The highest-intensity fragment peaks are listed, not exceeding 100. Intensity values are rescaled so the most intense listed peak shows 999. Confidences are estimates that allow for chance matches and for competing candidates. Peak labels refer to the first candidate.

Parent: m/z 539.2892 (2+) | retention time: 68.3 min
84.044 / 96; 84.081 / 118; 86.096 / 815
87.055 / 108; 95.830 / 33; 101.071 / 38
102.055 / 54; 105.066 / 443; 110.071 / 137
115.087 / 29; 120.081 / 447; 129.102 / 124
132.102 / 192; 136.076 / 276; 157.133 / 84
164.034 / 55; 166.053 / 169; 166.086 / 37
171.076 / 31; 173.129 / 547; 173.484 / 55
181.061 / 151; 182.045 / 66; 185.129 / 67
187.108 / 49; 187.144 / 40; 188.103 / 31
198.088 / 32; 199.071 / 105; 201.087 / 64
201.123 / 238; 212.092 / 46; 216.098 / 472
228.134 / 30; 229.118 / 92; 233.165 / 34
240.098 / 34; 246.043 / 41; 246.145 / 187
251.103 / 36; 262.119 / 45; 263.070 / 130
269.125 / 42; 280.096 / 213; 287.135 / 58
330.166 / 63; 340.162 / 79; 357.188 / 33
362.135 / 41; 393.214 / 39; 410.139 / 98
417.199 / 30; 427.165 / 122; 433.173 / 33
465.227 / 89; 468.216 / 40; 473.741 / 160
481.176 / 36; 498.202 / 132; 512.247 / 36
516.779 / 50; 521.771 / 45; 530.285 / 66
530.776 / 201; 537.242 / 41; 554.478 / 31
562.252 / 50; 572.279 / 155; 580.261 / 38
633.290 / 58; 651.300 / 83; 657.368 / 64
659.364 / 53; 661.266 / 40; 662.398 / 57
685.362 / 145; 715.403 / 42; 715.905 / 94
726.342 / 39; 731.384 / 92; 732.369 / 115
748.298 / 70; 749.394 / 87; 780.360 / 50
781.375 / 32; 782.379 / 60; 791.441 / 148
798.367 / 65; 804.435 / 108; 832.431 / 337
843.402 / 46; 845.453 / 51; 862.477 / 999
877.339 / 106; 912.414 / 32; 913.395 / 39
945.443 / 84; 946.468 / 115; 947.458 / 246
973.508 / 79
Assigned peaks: 132.102 (y1) | 246.145 (y2) | 393.214 (y3) | 662.398 (y5) | 791.441 (y6) | 862.477 (y7) | 216.098 (b2) | 287.135 (b3) | 572.279 (b5) | 685.362 (b6) | 832.431 (b7) | 946.468 (b8) | 473.741 (b8 2+) | 228.134 (y2-H2O) | 229.118 (y2-NH3) | 845.453 (y7-NH3) | 973.508 (y8-NH3) | 198.088 (b2-H2O) | 199.071 (b2-NH3) | 269.125 (b3-H2O) | 465.227 (b8-NH3 2+) | 188.103 (a2) | 657.368 (a6) | 804.435 (a7) | 530.285 (precursor-H2O 2+) | 530.776 (precursor-NH3 2+) | 201.087 (int. AE) | 262.119 (int. FN) | 357.188 (int. AER) | 84.044 (Imm-E-H2O) | 86.096 (Imm-L/I) | 87.055 (Imm-N) | 101.071 (Imm-Q) | 102.055 (Imm-E) | 120.081 (Imm-F)
Top hit: SQAERLFNL
Probability: 99%
Chemical formula: C47H76N14O15
Intensity explained: 50%
Cleavages seen: 7 of 8
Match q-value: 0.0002
Measured neutral mass: 1076.564 Da
Another precursor seems to contribute: SLESYAFNM[Oxidation] (2+, m/z 539.23): 166.053 (y1) | 201.123 (b2) | 280.096 (y2) | 330.166 (b3) | 417.199 (b4) | 427.165 (y3) | 498.202 (y4) | 580.261 (b5) | 651.300 (b6) | 661.266 (y5) | 748.298 (y6) | 798.367 (b7) | 877.339 (y7) | 912.414 (b8)

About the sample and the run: This sample is of Homo sapiens origin. No digest: the peptides were measured without adding a protease. Measured on Orbitrap Fusion (HCD).